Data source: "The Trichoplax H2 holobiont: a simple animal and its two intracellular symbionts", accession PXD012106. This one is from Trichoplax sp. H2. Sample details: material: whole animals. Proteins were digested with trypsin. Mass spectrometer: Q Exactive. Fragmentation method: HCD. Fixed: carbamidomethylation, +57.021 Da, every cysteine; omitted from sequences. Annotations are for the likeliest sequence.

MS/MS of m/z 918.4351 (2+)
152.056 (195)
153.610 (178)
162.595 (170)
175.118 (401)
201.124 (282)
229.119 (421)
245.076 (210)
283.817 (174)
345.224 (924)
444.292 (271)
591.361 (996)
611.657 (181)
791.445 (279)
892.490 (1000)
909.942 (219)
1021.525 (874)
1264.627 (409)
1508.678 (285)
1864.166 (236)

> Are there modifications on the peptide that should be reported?
None.

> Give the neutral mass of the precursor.
1834.856 Da. Working: subtract the proton mass 1.00728 from the m/z, then multiply by 2.

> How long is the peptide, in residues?
Residues: 16.

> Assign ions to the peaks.
175.118 y1 +R
345.224 y3 +GI
444.292 y4 +V
591.361 y5 +F
791.445 y7 +AE
892.490 y8 +T
1021.525 y9 +E
1264.627 y11 +NE
1508.678 y13 +DE
229.119 b2 +ID
201.124 a2
245.076 int(DE)

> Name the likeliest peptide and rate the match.
IDVDENEETAEFVGIR
ID confidence: 99%
Other candidates: -

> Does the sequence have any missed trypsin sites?
None were missed.

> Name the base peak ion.
m/z 892.490, ion y8, the last 8 residues (TAEFVGIR), charge 1+.

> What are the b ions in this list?
b2.

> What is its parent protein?
Thioredoxin (TRIADDRAFT_64378, B3SC05, Trichoplax adhaerens), residues 59 to 74.